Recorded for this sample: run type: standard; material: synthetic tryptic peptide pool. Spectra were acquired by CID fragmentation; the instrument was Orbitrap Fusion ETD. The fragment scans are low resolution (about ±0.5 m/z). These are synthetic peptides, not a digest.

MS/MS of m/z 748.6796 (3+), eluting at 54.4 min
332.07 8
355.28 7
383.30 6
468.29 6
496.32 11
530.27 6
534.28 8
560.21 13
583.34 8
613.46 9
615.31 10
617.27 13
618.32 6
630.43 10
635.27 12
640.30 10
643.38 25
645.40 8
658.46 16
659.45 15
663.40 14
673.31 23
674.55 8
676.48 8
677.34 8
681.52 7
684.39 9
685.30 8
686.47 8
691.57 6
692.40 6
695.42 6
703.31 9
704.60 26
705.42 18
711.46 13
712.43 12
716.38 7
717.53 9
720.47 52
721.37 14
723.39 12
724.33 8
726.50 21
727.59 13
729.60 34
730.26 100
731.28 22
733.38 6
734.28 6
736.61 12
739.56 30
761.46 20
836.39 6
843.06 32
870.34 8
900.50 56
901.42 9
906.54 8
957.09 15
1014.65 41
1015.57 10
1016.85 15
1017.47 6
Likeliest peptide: DTDLDYLEM[Oxidation]FVHVAEVM[Oxidation]GK (medium); else DTDLDYLEM[Oxidation]FVH[Oxidation]VAEVMGK (very low)
The fragments leave the site open.
Measured neutral mass: 2243.017 Da
Peak assignments for the first candidate:
y11++	640.30
y13++	761.46
y14++	843.06
y15++	900.50
y16++	957.09
y17++	1014.65
b3	332.07
b5	560.21
b6	723.39
b7	836.39
b10++	630.43
b12-H2O++	739.56